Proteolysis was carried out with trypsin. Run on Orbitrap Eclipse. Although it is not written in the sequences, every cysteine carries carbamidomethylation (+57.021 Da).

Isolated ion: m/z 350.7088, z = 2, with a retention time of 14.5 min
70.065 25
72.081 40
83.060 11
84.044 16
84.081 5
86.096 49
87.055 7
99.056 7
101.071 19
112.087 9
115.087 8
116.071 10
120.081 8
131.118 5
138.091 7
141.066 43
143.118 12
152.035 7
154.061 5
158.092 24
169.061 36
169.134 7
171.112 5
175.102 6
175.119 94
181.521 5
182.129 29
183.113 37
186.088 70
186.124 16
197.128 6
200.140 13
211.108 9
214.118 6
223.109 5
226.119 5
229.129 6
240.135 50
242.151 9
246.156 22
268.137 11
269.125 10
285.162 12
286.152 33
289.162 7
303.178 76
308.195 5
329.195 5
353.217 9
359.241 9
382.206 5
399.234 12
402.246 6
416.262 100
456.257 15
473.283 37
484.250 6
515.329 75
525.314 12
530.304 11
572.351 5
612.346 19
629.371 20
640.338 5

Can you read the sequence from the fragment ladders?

A precursor at m/z 350.7088 with charge 2+ means a neutral mass of 699.403 Da.

y series from the C-terminal end, starting value H2O + H+ (19.018):
y1 175.119: +156.101 = R
y2 246.156: +71.037 = A
y3 303.178: +57.022 = G
y4 416.262: +113.084 = L/I
y5 515.329: +99.067 = V
y6 572.351: +57.022 = G
y7 629.371: +57.020 = G
MH+ exceeds the last y ion by 71.04, corresponding to A

AGGVLGAR, calculated mass 699.403 Da, is the peptide that was matched. The masses do not tell L from I, so that choice is not read from the ladders.

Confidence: confident
Fragment matches:
- 175.119: y_1+ +R
- 246.156: y_2+ +A
- 303.178: y_3+ +G
- 416.262: y_4+ +L
- 515.329: y_5+ +V
- 572.351: y_6+ +G
- 629.371: y_7+ +G
- 186.088: b_3+ +AGG
- 229.129: y_2-NH3+
- 286.152: y_3-NH3+
- 399.234: y_4-NH3+
- 612.346: y_7-NH3+
- 101.071: a_2+
- 158.092: a_3+
- 143.118: internal-LG-CO
- 171.112: internal-LG
- 214.118: internal-GGV
- 242.151: internal-LGA
- 72.081: Imm-V
- 86.096: Imm-L/I
- 112.087: Imm-R-NH3